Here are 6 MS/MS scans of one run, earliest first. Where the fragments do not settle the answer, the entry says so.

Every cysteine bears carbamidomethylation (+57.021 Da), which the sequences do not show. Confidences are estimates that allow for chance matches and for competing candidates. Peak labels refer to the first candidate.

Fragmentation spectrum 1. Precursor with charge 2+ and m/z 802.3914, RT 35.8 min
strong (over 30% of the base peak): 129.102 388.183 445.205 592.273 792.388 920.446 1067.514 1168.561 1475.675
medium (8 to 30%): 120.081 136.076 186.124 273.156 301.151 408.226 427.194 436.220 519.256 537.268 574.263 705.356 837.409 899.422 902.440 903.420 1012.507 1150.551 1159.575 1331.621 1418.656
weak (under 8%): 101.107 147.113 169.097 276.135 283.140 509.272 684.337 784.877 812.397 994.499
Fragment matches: 147.113: y1 +K, 301.151: y3 +N[Ammonia-loss]G, 388.183: y4 +S, 445.205: y5 +G, 592.273: y6 +F, 705.356: y7 +L, 792.388: y8 +S, 920.446: y9 +Q, 1067.514: y10 +F, 1168.561: y11 +T, 1331.621: y12 +Y, 1418.656: y13 +S, 1475.675: y14 +G, 186.124: b2 +KG, 273.156: b3 +S, 436.220: b4 +Y, 537.268: b5 +T, 684.337: b6 +F, 812.397: b7 +Q, 899.422: b8 +S, 1012.507: b9 +L, 1159.575: b10 +F, 129.102: y1-18, 283.140: y3-18, 427.194: y5-18, 574.263: y6-18, 902.440: y9-18, 903.420: y9-17, 1150.551: y11-18, 169.097: b2-17, 519.256: b5-18, 994.499: b9-18, 101.107: a1, 408.226: a4, 509.272: a5, 276.135: internal FQ, 120.081: Imm-F, 136.076: Imm-Y
Assignment: KGSYTFQSLFGSN[Ammonia-loss]GK - 0.70

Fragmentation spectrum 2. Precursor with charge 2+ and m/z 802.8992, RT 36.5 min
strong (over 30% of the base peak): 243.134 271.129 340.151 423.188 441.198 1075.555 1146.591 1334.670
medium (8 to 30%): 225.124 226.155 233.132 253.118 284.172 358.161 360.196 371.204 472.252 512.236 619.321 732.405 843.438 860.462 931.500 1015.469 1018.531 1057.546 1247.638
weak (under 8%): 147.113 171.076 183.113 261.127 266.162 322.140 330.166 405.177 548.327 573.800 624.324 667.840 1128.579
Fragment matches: 147.113: y1 +K, 284.172: y2 +H, 371.204: y3 +S, 472.252: y4 +T, 619.321: y5 +F, 732.405: y6 +L, 860.462: y7 +Q, 931.500: y8 +A, 1018.531: y9 +S, 1075.555: y10 +G, 1146.591: y11 +A, 573.800: y11(2+), 1247.638: y12 +T, 624.324: y12(2+), 1334.670: y13 +S, 667.840: y13(2+), 271.129: b2 +[Acetyl]-DL, 358.161: b3 +S, 266.162: y2-18, 843.438: y7-17, 1057.546: y10-18, 1128.579: y11-18, 253.118: b2-18, 340.151: b3-18, 441.198: b4-18, 512.236: b5-18, 243.134: a2, 330.166: a3
Assignment: [Acetyl]-DLSTAGSAQLFTSHK - 0.85
Error: -0.2 ppm | Bond coverage: 13 of 14 | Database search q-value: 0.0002

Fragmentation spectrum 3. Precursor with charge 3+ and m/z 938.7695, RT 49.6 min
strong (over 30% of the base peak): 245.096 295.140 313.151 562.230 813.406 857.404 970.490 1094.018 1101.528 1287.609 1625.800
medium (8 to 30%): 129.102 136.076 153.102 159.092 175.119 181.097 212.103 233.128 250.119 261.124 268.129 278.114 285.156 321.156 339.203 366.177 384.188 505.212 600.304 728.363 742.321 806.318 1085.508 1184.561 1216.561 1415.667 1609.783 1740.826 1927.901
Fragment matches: 175.119: y1 +R, 600.304: y4 +CHK, 728.363: y5 +Q, 857.404: y6 +E, 970.490: y7 +I, 1101.528: y8 +M, 1287.609: y9 +W, 1415.667: y10 +Q, 1625.800: y12 +PL, 813.406: y12(2+), 1740.826: y13 +D, 1094.018: y16(2+) +PYW, 212.103: b2 +[Delta:H(2)C(2)]-QG, 313.151: b3 +T, 384.188: b4 +A, 1085.508: y16-17(2+), 295.140: b3-18, 366.177: b4-18, 285.156: a3, 233.128: internal PY-28, 245.096: internal PM[Oxidation], 261.124: internal PY, 339.203: internal PLQ, 505.212: internal PM[Oxidation]PY, 562.230: internal PYWD, 806.318: internal PM[Oxidation]PYWD, 136.076: Imm-Y, 159.092: Imm-W
Assignment: [Delta:H(2)C(2)]-QGTAPM[Oxidation]PYWDPLQWMIEQCHKR - 0.85
Error: -0.3 ppm | Bond coverage: 14 of 21 | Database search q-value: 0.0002

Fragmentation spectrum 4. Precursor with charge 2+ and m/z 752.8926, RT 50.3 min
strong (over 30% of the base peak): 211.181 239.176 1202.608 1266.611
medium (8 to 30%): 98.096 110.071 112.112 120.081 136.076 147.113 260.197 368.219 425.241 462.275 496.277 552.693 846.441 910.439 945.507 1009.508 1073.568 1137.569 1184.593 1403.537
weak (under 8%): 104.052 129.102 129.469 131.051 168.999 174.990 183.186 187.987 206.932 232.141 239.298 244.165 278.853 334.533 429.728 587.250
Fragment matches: 147.113: y1 +K, 260.197: y2 +L, 462.275: y4 +MA, 910.439: y8, 1009.508: y9 +V, 1137.569: y11 +GA, 1266.611: y12 +E, 239.176: b2 +[Delta:H(2)C(2)]-IV, 368.219: b3 +E, 425.241: b4 +G, 496.277: b5 +A, 129.102: y1-18, 846.441: y8-64, 945.507: y9-64, 1073.568: y11-64, 1202.608: y12-64, 112.112: a1, 211.181: a2, 104.052: Imm-M
Assignment: [Delta:H(2)C(2)]-IVEGAVSM[Oxidation]VDMALK - 0.80

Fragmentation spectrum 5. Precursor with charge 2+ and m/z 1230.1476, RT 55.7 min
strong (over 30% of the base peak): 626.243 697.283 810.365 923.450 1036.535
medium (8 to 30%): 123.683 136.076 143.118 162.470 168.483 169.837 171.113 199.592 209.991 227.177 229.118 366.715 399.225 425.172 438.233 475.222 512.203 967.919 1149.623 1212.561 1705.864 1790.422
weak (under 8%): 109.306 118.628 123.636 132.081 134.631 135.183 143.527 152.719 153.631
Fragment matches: 425.172: y3 +M[Dioxidation]DK, 512.203: y4 +S, 626.243: y5 +N, 697.283: y6 +A, 810.365: y7 +I, 923.450: y8 +L, 1036.535: y9 +I, 1149.623: y10 +L, 1705.864: y15, 171.113: b2 +GI, 399.225: b4 +VE, 143.118: a2, 227.177: internal LL, 229.118: internal VE
Assignment: GIVEQGGLNNTNLLILIANSM[Dioxidation]DK - 0.85
Error: +2.8 ppm | Bond coverage: 11 of 22 | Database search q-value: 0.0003

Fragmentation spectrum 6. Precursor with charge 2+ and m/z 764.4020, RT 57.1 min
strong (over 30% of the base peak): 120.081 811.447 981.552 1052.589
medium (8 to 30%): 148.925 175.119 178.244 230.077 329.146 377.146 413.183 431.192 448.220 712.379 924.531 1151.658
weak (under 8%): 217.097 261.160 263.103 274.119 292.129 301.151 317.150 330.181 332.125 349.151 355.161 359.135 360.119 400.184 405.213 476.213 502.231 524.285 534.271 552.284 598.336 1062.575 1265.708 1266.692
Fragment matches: 175.119: y1 +R, 598.336: y4 +YFI, 712.379: y5 +N, 811.447: y6 +V, 924.531: y7 +I, 981.552: y8 +G, 1052.589: y9 +A, 1151.658: y10 +V, 1265.708: y11 +N, 263.103: b2 +FN[Deamidated], 377.146: b3 +N, 476.213: b4 +V, 359.135: b3-18, 360.119: b3-17, 349.151: a3, 448.220: a4, 230.077: internal N[Deamidated]N, 261.160: internal FI, 329.146: internal N[Deamidated]NV, 400.184: internal N[Deamidated]NVA, 120.081: Imm-F
Assignment: FN[Deamidated]NVAGIVNYFIR - 0.95
Error: +0.8 ppm | Bond coverage: 9 of 12 | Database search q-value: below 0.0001

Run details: In terms of species, the sample is from Prevotella intermedia ATCC 25611 = DSM 20706. The sample: strain: ATCC 25611. Protein digestion was performed with trypsin. The data come from Orbitrap Fusion Lumos.